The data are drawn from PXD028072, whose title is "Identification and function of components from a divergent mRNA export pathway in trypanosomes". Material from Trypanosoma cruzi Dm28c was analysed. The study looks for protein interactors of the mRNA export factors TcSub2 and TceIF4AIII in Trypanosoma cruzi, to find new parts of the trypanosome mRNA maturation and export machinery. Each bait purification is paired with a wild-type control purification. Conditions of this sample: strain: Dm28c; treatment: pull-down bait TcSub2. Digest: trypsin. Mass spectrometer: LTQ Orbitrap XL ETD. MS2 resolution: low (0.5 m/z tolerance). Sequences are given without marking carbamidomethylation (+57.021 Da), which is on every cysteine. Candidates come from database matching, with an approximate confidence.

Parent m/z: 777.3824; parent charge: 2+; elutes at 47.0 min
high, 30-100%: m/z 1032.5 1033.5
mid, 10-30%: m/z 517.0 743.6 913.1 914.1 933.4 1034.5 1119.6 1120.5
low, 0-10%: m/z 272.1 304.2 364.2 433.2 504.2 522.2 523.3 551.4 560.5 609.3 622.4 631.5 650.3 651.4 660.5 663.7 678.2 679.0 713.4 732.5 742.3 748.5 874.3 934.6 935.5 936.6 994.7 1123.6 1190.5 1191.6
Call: YAEASPGLDQYAIR
Confidence: 99%
Close rivals: none found
Modified residues: none
Monoisotopic mass: 1552.7522 Da
Explained intensity: 61%
Bond coverage: 6 of 13
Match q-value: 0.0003
Source protein: CCT-theta (TCDM_05987, V5BD32)
Fragment annotation: 364.2 is b3, 504.2 is b5-H2O, 517.0 is y9²⁺, 522.2 is b5 or y4, 560.5 is y10²⁺, 650.3 is y5, 660.5 is y12²⁺, 935.5 is y8, 936.6 is y8 M+1, 1032.5 is y9, 1033.5 is y9 M+1, 1119.6 is y10, 1120.5 is y10 M+1, 1190.5 is y11, 1191.6 is y11 M+1